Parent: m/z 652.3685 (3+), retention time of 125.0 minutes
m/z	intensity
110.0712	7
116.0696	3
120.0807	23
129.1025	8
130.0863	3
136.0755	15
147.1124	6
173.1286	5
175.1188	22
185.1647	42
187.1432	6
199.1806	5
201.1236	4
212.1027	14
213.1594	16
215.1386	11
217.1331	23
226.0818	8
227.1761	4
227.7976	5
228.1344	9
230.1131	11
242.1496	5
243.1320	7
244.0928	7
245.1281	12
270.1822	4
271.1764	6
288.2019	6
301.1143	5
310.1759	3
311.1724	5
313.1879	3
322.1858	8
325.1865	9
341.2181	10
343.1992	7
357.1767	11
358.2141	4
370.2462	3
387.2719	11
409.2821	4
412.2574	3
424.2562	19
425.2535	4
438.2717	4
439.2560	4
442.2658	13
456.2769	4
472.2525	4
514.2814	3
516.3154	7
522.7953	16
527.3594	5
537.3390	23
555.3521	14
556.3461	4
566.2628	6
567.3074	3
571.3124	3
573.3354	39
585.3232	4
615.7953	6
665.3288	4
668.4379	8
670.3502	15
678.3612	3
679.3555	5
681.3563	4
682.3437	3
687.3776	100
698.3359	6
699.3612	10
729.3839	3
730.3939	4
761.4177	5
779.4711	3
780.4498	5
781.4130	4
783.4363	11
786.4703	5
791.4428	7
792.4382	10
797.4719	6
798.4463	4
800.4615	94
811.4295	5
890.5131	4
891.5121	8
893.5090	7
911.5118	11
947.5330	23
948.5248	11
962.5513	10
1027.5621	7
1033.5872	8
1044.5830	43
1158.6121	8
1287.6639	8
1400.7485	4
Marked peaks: y1 (175.1188), y2 (288.2019), y3 (387.2719), y4 (516.3154), y5 (573.3354), y6 (687.3776), y7 (800.4615), y8 (947.5330), y9 (1044.5830), y9^2+ (522.7953), y10 (1158.6121), y11 (1287.6639), y12 (1400.7485), b2 (213.1594), b3 (341.2181), b4 (442.2658), b5 (555.3521), b6 (668.4379), b7 (797.4719), b8 (911.5118), y2-NH3 (271.1764), y3-NH3 (370.2462), y6-NH3 (670.3502), y7-NH3 (783.4363), y9-NH3 (1027.5621), y9-NH3^2+ (514.2814), y10-NH3^2+ (571.3124), b4-H2O (424.2562), b5-H2O (537.3390), b7-H2O (779.4711), b7-NH3 (780.4498), b8-H2O (893.5090), a2 (185.1647), int. TI-CO (187.1432), int. II-CO (199.1806), int. NP (212.1027), int. TI (215.1386), int. PF-CO (217.1331), int. EN-H2O (226.0818), int. II (227.1761), int. VQ (228.1344), int. QT (230.1131), int. IE (243.1320), int. EN (244.0928), int. PF (245.1281), int. NGE (301.1143), int. QTI-H2O (325.1865), int. QTI (343.1992), int. IEN (357.1767), int. PFL (358.2141), int. NPFL (472.2525), F immonium (120.0807)
Proposed peptides:
1. LVQTIIENPFLNGEVIR (confident, 99%)
Mods: none
Molecular formula: C89H147N23O26
Monoisotopic mass: 1954.0888 Da
Error: -2.6 ppm
Backbone bonds with an ion: 15 of 16
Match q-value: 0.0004
Source protein: 3-hydroxyacyl-CoA dehydrogenase type-2 (Hsd17b10, O08756)
Position in protein: 236-252
Species: Mus musculus
Neutral mass: 1954.084 Da

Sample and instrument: The sample analysed here came from Mus musculus. The enzyme used for digestion was trypsin. Spectra from Orbitrap Exploris 480, fragmentation method HCD.